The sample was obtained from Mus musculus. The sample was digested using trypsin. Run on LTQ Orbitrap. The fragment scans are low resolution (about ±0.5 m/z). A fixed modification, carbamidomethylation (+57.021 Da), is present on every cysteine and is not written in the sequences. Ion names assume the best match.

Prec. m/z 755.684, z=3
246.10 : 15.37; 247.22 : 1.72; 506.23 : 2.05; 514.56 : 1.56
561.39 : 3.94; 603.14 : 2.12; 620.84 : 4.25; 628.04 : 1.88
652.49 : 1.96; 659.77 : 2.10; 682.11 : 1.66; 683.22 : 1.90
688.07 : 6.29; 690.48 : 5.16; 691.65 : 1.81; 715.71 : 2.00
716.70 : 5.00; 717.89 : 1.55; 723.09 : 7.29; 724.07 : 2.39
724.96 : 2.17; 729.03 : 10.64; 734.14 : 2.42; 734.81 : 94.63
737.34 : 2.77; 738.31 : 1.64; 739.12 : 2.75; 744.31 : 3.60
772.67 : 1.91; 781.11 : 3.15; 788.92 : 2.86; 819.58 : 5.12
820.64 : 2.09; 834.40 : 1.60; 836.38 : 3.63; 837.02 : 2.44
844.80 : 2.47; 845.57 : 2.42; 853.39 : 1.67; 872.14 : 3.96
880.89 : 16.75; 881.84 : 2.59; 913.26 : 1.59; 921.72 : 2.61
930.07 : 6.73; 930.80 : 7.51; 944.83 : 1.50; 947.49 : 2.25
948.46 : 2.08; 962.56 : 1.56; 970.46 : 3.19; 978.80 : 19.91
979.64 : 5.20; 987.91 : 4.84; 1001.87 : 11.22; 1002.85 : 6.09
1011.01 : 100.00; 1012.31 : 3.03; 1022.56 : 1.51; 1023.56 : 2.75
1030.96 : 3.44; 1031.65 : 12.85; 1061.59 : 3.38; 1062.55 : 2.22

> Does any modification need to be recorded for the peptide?
Yes. Modification entry: oxidation on M2.

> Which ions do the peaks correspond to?
m/z 978.80: y17-H2O²⁺
m/z 880.89: y15²⁺
m/z 246.10: y2
m/z 1001.87: b18-H2O²⁺ or b18-NH3²⁺
m/z 930.07: y16²⁺
m/z 690.48: y6
m/z 819.58: y7
m/z 716.70: y12²⁺
m/z 561.39: y5
m/z 1061.59: y9
m/z 781.11: y13²⁺
m/z 947.49: y8
m/z 1062.55: y9 M+1
m/z 820.64: y7 M+1
m/z 506.23: b5
m/z 691.65: y6 M+1
m/z 834.40: b8
m/z 962.56: b9

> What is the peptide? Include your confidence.
1) GM(+15.99)SDVAQEKNKNQEESIDAR (99%)

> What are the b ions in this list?
b5, b8 and b9.